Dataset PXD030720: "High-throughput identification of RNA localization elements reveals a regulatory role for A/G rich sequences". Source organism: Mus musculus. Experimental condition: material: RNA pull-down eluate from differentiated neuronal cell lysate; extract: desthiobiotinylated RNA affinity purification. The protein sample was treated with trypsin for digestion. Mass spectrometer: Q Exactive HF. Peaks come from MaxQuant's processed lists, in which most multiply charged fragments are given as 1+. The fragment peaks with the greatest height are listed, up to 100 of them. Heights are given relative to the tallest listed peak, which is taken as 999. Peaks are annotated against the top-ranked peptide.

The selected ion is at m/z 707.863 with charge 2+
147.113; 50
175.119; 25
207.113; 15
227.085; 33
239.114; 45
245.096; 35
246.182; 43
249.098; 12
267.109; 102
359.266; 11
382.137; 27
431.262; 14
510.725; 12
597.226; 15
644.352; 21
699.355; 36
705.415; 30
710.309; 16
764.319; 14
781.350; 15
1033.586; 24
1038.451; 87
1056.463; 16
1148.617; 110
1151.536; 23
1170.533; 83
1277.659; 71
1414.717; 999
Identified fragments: 147.113 = y(1); 239.114 = a(2); 246.182 = y(2); 249.098 = b(2)-H2O; 267.109 = b(2); 359.266 = y(3); 382.137 = b(3); 597.226 = b(5); 699.355 = p-NH3^2+; 705.415 = y(7); 710.309 = b(6); 764.319 = b(7)-NH3; 781.350 = b(7); 1033.586 = y(10); 1038.451 = b(10)-H2O; 1056.463 = b(10); 1148.617 = y(11); 1151.536 = b(11)-H2O; 1277.659 = y(12); 1414.717 = p
ID: HEDTNLASSTIVK, 0.99
Modified residues: none
Monoisotopic mass: 1413.7100 Da
Matched intensity: 88%
Bond coverage: 9 of 12
Taxon: Mus musculus
Measured neutral mass: 1413.711 Da
Order taken from the database: T4-N5, S8-T10